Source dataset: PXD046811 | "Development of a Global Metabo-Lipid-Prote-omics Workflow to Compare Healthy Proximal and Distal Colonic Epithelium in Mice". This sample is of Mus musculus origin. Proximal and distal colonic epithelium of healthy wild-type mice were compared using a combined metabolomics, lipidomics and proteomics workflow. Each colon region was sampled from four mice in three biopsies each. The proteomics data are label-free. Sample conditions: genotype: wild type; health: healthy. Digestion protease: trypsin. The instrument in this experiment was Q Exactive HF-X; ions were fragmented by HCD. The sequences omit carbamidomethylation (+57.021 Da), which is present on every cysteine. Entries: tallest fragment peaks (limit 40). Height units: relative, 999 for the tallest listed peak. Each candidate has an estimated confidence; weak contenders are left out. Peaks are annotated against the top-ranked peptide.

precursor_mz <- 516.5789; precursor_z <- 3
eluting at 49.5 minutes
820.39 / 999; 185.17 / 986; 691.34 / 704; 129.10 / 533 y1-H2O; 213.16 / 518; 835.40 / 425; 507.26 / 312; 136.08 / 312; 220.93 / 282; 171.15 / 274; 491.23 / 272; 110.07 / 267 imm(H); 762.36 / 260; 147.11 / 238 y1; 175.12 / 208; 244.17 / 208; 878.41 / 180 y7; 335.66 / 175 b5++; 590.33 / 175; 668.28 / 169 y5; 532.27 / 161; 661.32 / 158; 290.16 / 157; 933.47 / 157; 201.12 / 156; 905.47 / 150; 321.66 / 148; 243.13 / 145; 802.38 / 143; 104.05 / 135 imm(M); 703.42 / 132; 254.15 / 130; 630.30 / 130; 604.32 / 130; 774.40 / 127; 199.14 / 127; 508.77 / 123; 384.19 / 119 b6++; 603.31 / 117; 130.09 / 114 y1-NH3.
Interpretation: HKFCPPLCTMEK 90%
PTMs: only the fixed ones
Formula: C67H106N18O18S3
Mass error: +3.5 ppm
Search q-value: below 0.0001
Taxon: Mus musculus
Order taken from the database: H1-P5, C8-E11